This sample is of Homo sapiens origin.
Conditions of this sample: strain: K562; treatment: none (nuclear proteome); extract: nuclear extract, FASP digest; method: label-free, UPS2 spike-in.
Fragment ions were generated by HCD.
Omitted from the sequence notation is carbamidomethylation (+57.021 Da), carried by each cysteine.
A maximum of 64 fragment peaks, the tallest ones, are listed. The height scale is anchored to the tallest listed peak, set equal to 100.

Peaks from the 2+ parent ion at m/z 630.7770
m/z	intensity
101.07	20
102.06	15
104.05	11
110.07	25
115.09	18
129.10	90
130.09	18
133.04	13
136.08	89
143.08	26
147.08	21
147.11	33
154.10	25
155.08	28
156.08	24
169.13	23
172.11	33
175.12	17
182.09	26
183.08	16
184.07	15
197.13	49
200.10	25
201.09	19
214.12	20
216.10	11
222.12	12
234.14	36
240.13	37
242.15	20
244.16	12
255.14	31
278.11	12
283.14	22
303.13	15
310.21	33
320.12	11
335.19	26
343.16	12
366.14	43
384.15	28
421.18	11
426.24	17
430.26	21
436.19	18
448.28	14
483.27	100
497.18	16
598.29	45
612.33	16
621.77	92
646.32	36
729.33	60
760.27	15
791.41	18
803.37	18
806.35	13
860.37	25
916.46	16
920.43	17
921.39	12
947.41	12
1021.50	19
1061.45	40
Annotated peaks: 101.07 a1; 104.05 Imm-M; 172.11 a2; 175.12 y1; 182.09 b2-H2O; 183.08 b2-NH3; 200.10 b2; 255.14 y2-NH3; 384.15 b5-NH3; 426.24 y4; 483.27 y5; 598.29 y6; 621.77 p-H2O²⁺; 729.33 y7; 760.27 b8-H2O; 860.37 y8; 947.41 y9; 1061.45 y11
Candidates:
1) QAGGSMMDGPGPR, probability 0.99
PTMs: none
Theoretical neutral mass: 1259.5387 Da
Intensity explained: 36%
Cleavages seen: 8 of 12
Protein's organism: Homo sapiens
Precursor neutral mass: 1259.539 Da
Residues the ladder does not order: Q1-A2, P10-P12